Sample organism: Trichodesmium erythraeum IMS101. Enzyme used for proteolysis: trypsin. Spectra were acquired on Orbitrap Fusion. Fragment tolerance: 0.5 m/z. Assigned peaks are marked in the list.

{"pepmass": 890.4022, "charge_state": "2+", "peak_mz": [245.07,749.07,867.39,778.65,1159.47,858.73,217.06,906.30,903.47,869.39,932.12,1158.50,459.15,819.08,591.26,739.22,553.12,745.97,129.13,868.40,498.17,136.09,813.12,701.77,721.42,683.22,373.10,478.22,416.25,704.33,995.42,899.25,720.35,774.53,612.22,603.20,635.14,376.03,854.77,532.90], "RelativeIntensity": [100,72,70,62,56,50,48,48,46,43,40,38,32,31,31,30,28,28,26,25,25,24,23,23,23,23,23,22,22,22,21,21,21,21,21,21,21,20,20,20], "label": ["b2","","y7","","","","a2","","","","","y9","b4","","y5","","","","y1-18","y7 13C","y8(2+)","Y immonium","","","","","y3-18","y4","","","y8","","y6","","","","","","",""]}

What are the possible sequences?
DEVDYYKFELSEDK
Probability correct: 99%

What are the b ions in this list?
b2 and b4.